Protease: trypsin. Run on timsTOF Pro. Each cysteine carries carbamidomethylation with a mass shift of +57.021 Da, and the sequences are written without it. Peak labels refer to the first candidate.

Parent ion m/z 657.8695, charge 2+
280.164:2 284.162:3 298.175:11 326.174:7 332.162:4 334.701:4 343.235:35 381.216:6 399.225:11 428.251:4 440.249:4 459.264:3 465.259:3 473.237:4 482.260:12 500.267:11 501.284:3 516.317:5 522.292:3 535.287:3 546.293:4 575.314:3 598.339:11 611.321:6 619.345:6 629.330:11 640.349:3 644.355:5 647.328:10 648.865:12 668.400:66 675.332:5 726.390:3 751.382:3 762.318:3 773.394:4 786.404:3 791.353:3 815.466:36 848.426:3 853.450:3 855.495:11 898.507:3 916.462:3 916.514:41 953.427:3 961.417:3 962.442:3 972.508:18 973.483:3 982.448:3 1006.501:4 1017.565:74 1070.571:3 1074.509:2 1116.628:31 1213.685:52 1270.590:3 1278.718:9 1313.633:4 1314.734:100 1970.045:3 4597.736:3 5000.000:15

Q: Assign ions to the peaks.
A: 343.235 (y3 +PVK), 668.400 (y6 +PLD), 334.701 (y6++), 815.466 (y7 +F), 916.514 (y8 +T), 1017.565 (y9 +T), 1116.628 (y10 +V), 1213.685 (y11 +P), 298.175 (b3 +TPV), 399.225 (b4 +T), 500.267 (b5 +T), 647.328 (b6 +F), 972.508 (b9 +PLD), 440.249 (y4-H2O), 898.507 (y8-H2O), 598.339 (y11-H2O++), 280.164 (b3-H2O), 381.216 (b4-H2O), 482.260 (b5-H2O), 629.330 (b6-H2O), 726.390 (b7-H2O), 619.345 (a6), 648.865 (prec-H2O++), 1314.734 (prec), 473.237 (internal-FPLD), 522.292 (internal-PLDPV), 546.293 (internal-PVTTF)

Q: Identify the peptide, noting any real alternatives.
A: TPVTTFPLDPVK
Reliability: secure, 99%

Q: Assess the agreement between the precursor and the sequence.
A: +1.0 ppm, based on a calculated m/z of 657.8688.

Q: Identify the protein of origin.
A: Uncharacterized protein (EDS130_LOCUS36960, A0A815M7E1, Adineta ricciae), residues 822 to 833 (other genes whose proteins hold it: 3).